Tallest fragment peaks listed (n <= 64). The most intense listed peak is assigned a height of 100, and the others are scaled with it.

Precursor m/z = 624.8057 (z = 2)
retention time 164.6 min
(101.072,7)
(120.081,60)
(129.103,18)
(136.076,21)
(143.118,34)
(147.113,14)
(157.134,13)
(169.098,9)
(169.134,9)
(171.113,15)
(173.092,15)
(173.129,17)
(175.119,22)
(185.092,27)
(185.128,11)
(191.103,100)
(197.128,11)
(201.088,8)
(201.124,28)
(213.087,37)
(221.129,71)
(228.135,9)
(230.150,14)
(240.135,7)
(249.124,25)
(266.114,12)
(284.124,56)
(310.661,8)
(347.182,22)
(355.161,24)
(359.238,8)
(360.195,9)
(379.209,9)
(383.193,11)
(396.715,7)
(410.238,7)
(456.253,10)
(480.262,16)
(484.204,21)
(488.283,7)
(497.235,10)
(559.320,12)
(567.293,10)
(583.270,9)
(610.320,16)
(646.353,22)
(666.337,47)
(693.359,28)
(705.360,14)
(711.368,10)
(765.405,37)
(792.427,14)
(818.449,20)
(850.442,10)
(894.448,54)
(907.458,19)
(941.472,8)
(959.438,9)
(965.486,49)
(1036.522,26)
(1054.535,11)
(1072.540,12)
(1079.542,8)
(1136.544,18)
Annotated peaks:
175.119 y1
379.209 y3
480.262 y4
666.337 y5
765.405 y6
894.448 y7
965.486 y8
1036.522 y9
567.293 y10++
213.087 b2
284.124 b3
355.161 b4
484.204 b5
583.270 b6
266.114 b3-H2O
185.092 a2
240.135 int(PAA)
120.081 F immonium
Interpretation: DPAAEVWTGFR, near certain, 99%
Modifications: none | Mass error: +2.7 ppm | Intensity explained: 40% | Bond coverage: 9 of 10 | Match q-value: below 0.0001

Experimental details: The digesting enzyme was trypsin. The instrument was Q Exactive, and the fragmentation method was HCD.